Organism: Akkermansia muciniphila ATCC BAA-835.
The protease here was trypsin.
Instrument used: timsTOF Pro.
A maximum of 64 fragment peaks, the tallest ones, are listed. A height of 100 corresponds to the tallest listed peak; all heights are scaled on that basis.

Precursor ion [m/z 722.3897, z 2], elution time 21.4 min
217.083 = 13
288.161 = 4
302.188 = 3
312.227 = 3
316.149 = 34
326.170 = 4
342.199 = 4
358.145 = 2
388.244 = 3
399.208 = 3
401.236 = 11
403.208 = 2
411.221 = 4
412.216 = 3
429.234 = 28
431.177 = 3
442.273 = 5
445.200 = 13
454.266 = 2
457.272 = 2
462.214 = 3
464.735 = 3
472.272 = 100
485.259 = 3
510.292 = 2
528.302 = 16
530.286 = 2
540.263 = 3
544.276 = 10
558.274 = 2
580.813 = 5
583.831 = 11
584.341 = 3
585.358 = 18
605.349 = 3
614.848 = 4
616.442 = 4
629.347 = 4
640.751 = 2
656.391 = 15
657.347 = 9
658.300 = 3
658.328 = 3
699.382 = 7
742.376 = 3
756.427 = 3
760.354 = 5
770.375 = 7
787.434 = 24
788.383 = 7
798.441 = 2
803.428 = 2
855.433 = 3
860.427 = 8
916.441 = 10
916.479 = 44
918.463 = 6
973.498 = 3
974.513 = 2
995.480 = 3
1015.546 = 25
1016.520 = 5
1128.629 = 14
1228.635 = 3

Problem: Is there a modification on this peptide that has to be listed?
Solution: No modifications to list.

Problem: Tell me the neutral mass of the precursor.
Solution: 1442.765 Da, found by subtracting 1.00728 from the m/z and multiplying the difference by 2.

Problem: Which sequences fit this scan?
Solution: SEVLVEMAIPEVK
P(correct): 99%

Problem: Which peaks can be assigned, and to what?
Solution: b2 at 217.083, VLV internal at 312.227, b3 at 316.149, PEV internal at 326.170, EVL internal at 342.199, a4 at 401.236, b4-H2O at 411.221, b4 at 429.234, y4-H2O at 454.266, y4 at 472.272, b5-H2O at 510.292, b5 at 528.302, y5 at 585.358, y11-H2O++ at 605.349, a6 at 629.347, y6 at 656.391, b6 at 657.347, b7-H2O at 770.375, y7 at 787.434, b7 at 788.383, y8 at 916.479, y9 at 1015.546, y10 at 1128.629

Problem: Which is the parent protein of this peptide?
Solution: TPR repeat-containing protein (Amuc_1776, B2UMN8), residues 253 to 265.